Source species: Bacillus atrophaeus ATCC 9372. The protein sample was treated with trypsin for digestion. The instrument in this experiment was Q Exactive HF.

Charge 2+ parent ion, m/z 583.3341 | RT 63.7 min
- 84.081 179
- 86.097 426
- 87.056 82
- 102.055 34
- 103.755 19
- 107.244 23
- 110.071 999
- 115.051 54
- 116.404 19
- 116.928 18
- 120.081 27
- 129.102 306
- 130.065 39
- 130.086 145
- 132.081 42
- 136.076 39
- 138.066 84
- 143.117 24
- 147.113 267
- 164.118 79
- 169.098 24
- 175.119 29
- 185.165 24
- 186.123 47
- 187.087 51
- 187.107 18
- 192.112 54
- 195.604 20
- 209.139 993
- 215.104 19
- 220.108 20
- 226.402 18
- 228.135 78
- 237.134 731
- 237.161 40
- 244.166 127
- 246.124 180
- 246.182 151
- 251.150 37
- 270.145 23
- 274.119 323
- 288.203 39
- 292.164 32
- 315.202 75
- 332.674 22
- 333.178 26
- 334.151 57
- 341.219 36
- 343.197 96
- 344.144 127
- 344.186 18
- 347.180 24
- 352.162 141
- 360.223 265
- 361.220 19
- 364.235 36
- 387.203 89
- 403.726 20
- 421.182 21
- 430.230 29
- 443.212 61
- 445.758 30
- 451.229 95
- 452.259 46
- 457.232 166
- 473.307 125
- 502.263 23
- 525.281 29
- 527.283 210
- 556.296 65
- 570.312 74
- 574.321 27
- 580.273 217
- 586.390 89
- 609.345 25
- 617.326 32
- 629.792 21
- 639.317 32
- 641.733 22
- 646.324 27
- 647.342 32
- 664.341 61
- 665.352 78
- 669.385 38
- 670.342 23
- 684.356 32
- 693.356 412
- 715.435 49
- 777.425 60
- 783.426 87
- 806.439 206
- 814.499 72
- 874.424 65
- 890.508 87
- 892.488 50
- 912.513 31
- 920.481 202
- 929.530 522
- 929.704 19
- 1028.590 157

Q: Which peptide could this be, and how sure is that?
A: {"HVDVEIINVK": "99%"}

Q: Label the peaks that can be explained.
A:
Imm-K-NH3 84.081
Imm-L/I 86.097
Imm-N 87.056
Imm-E 102.055
Imm-H 110.071
y1-H2O 129.102
y1-NH3 130.086
y1 147.113
internal-VD-CO 187.107
a2 209.139
internal-VD 215.104
internal-IN 228.135
b2 237.134
y2 246.182
b3-H2O 334.151
internal-IIN 341.219
y3-NH3 343.197
internal-DVE 344.144
b6²⁺ 347.180
b3 352.162
y3 360.223
b7²⁺ 403.726
internal-VDVE 443.212
b4 451.229
internal-DVEI 457.232
y4 473.307
precursor-H2O²⁺ 574.321
b5 580.273
y5 586.390
b6 693.356
y6 715.435
b7 806.439
y7 814.499
a8 892.488
b8 920.481
y8 929.530
y9 1028.590
Likely also present: SWLLHPDAPK (2+, m/z 582.31): y2 244.166, b2 274.119, y3 315.202, b3 387.203, y4 430.230, y5 527.283, y6 664.341, y7 777.425, y8 890.508